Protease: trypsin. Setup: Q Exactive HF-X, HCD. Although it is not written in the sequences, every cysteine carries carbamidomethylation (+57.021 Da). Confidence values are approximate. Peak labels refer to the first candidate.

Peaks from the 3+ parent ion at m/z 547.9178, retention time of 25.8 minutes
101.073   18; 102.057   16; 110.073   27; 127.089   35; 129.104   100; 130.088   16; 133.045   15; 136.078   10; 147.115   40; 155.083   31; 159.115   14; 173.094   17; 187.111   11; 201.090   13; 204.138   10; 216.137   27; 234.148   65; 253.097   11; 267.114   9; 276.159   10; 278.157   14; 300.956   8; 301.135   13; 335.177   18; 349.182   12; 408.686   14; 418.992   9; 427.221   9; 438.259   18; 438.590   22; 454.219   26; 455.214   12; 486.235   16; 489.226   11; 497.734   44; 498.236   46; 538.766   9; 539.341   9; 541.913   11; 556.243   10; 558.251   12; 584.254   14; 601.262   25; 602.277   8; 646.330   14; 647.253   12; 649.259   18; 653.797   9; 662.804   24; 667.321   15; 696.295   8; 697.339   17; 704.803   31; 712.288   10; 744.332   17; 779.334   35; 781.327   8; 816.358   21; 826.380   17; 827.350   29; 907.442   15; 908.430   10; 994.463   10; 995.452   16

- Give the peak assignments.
  147.115 [y1 +K], 234.148 [y2 +S], 349.182 [y3 +D], 486.235 [y4 +H], 601.262 [y5 +D], 301.135 [y5^2], 816.358 [y7 +SQ], 408.686 [y7^2], 662.804 [y11^2], 744.332 [y12^2 +Y], 155.083 [b2 +GP], 455.214 [b4 +YH], 584.254 [b5 +E], 697.339 [b6 +L], 826.380 [b7 +E], 704.803 [b12^2], 129.104 [y1-18], 130.088 [y1-17], 216.137 [y2-18], 712.288 [y6-17], 653.797 [y11-18^2], 696.295 [b12-17^2], 127.089 [a2], 541.913 [p-18^3], 253.097 [internal DH], 267.114 [internal HE], 101.073 [imm. Q], 102.057 [imm. E], 110.073 [imm. H], 136.078 [imm. Y]

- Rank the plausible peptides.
  GPYHELESQDHDSK
Assignment confidence: 99%

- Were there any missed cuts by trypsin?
  Missed cleavages: none.

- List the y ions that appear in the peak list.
  y1, y2, y3, y4, y5, y7, y11 and y12.

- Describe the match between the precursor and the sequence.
  Computed m/z 547.9095, giving +15.1 ppm error.